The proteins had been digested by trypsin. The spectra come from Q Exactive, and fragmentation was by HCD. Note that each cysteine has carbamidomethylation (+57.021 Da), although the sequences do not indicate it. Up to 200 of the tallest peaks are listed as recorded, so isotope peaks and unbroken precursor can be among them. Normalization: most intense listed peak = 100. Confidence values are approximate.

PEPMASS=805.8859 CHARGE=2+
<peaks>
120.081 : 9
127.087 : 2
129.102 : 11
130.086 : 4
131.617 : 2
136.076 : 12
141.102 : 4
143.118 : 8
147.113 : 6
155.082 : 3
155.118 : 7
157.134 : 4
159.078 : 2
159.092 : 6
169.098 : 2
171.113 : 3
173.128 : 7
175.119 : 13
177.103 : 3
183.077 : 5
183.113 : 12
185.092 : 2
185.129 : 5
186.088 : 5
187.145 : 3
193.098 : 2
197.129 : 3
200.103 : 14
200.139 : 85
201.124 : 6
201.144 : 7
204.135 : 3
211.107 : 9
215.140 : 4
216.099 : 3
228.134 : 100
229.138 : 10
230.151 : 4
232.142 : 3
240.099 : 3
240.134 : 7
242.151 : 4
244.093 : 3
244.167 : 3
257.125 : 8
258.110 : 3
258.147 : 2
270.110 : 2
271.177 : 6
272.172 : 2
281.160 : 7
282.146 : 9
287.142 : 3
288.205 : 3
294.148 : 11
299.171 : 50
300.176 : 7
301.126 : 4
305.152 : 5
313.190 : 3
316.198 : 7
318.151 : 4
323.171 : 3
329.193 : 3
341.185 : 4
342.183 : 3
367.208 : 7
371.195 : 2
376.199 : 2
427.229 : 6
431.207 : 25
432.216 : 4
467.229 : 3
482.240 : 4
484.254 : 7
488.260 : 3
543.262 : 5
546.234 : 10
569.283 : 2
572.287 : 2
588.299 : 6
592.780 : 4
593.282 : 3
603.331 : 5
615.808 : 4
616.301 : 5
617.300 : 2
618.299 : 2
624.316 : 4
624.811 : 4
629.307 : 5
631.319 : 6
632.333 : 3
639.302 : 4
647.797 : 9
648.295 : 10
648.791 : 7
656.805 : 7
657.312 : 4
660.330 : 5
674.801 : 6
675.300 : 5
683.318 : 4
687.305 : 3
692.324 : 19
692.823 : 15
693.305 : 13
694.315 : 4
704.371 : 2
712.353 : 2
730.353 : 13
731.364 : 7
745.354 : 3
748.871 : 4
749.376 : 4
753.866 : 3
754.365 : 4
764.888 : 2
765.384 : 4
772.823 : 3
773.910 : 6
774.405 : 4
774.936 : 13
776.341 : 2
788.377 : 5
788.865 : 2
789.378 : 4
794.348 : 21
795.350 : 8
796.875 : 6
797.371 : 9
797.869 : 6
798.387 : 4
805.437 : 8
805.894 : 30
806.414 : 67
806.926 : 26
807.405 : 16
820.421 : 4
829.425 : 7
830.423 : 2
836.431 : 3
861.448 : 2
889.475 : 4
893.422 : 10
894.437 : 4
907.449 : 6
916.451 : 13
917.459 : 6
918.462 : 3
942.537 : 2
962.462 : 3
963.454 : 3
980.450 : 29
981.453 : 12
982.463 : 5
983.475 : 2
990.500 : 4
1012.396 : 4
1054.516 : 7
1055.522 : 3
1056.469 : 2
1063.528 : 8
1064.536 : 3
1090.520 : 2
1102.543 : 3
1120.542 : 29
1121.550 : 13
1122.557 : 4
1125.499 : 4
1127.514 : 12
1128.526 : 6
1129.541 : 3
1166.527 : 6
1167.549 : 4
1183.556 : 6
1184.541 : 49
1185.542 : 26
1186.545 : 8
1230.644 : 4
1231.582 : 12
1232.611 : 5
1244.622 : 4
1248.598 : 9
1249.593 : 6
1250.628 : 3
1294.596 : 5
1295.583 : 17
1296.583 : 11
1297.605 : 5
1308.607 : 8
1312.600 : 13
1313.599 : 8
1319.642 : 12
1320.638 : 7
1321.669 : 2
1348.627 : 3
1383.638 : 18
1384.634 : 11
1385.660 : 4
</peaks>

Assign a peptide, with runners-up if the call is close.
NLAQGFSVTFDHM[Oxidation]K
Probability correct: 0.99

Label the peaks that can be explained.
228.134 is b2+ | 200.139 is a2+ | 299.171 is b3+ | 1184.541 is y10+ | 980.450 is y8+ | 1120.542 is y10-CH4SO+ | 1185.542 is y10+ isotope | 431.207 is y3+ | 794.348 is y6+ | 692.324 is y12++ | 1383.638 is y12+ | 1295.583 is y11-NH3+ | 692.823 is y12++ isotope | 200.103 is int AQ | 730.353 is y6-CH4SO+ | 1312.600 is y11+ | 916.451 is y8-CH4SO+ | 1121.550 is y10-CH4SO+ isotope | 693.305 is y5+ | 1319.642 is y12-CH4SO+ | 1127.514 is y9+ | 183.113 is int VT-H2O | 981.453 is y8+ isotope | 294.148 is y2+ | 1384.634 is y12+ isotope | 129.102 is y1-H2O+ | 1296.583 is y11-NH3+ isotope | 893.422 is y7+ | 546.234 is y4+ | 648.295 is y11-NH3++ | 229.138 is b2+ isotope | 282.146 is b3-NH3+ | 797.371 is precursor-NH3++ | 647.797 is y11-H2O++ | 1248.598 is y11-CH4SO+ | 120.081 is immonium F | 211.107 is b2-NH3+ | 795.350 is y6+ isotope | 1063.528 is y9-CH4SO+ | 1186.545 is y10+ 2nd isotope | 1313.599 is y11+ isotope | 257.125 is int AQG | 1320.638 is y12-CH4SO+ isotope | 656.805 is y11++ | 829.425 is y7-CH4SO+ | 201.144 is a2+ isotope | 484.254 is b5+ | 367.208 is y3-CH4SO+ | 173.128 is int VT-CO | 281.160 is b3-H2O+ | 300.176 is b3+ isotope | 147.113 is y1+ | 796.875 is precursor-H2O++ | 1166.527 is y10-H2O+ | 631.319 is b6+ | 797.869 is precursor-NH3++ isotope | 271.177 is a3+ | 1128.526 is y9+ isotope | 201.124 is int VT | 427.229 is b4+ | 1249.593 is y11-CH4SO+ isotope | 917.459 is y8-CH4SO+ isotope | 1294.596 is y11-H2O+ | 185.129 is int LA | 629.307 is y5-CH4SO+ | 186.088 is int QG | 982.463 is y8+ 2nd isotope | 130.086 is y1-NH3+ | 1122.557 is y10-CH4SO+ 2nd isotope | 683.318 is y12-H2O++ | 592.780 is y10++ | 657.312 is y11++ isotope | 230.151 is y2-CH4SO+ | 748.871 is y13++ | 749.376 is y13++ isotope | 157.134 is int LA-CO | 482.240 is y4-CH4SO+ | 918.462 is y8-CH4SO+ 2nd isotope | 593.282 is y10++ isotope | 467.229 is b5-NH3+ | 1064.536 is y9-CH4SO+ isotope | 313.190 is int LAQ | 776.341 is y6-H2O+ | 830.423 is y7-CH4SO+ isotope

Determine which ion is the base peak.
The identity of the m/z 228.134 peak is b2+: the first 2 residues (NL), charge 1+.

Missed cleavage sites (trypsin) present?
None were missed.

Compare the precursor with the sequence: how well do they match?
Theoretical m/z = 805.8852, thus error = +0.8 ppm.